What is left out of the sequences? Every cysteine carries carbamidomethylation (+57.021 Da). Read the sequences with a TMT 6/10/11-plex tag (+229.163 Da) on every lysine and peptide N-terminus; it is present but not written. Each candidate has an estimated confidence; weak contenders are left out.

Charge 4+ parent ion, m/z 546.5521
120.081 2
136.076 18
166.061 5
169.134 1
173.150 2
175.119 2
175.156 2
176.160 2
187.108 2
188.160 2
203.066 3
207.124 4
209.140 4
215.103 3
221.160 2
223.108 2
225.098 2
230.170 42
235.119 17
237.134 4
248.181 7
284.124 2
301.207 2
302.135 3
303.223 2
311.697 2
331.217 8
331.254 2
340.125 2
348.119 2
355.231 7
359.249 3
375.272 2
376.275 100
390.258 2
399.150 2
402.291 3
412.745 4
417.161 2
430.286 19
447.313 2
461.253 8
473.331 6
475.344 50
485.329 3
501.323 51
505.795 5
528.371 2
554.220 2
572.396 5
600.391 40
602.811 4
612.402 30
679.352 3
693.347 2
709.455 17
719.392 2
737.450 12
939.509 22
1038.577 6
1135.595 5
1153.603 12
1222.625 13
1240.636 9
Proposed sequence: TVAVHSDVDSYAPHVK
Confidence: very high, 99%
Lower-ranked matches: none
Chemical formula: C92[13C]8H157N23[15N]2O29; Calculated monoisotopic mass: 2182.1788 Da; Intensity explained: 89%; Bond coverage: 14 of 15; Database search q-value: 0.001; Precursor neutral mass: 2182.179 Da
Matched peaks:
| m/z | ion |
|---|---|
| 376.28 | y1+ |
| 501.32 | b3+ |
| 475.34 | y2+ |
| 230.17 | tag ion |
| 600.39 | b4+ |
| 612.40 | y3+ |
| 939.51 | b7+ |
| 430.29 | b2+ |
| 136.08 | Y immonium |
| 235.12 | int(PH) |
| 709.46 | y4+ |
| 1222.63 | b10-H2O+ |
| 1153.60 | b9+ |
| 737.45 | b5+ |
| 1240.64 | b10+ |
| 461.25 | b7-H2O++ |
| 331.22 | b1+ |
| 355.23 | y4++ |
| 1038.58 | b8+ |
| 473.33 | a3+ |
| 572.40 | a4+ |
| 1135.60 | b9-H2O+ |
| 209.14 | int(VH-CO) |
| 412.75 | b6++ |
| 207.12 | int(PH-CO) |
| 237.13 | int(VH) |
| 203.07 | int(SD) |
| 215.10 | int(DV) |
| 402.29 | a2+ |
| 302.14 | int(SDV) |
| 359.25 | y1-NH3+ |
| 693.35 | b11-H2O++ |
| 225.10 | int(HS) |
| 340.13 | int(HSD) |
| 284.12 | int(SDV-H2O) |
| 187.11 | int(DV-CO) |
| 303.22 | a1+ |
| 417.16 | int(SDVD) |

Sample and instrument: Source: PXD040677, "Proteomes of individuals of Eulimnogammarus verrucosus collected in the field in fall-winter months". Conditions of this sample: organism: Eulimnogammarus verrucosus; material: whole body; setting: lake littoral, field collected. Digestion was done with trypsin. The data come from Q Exactive HF. Peaks come from MaxQuant's processed lists, in which most multiply charged fragments are given as 1+.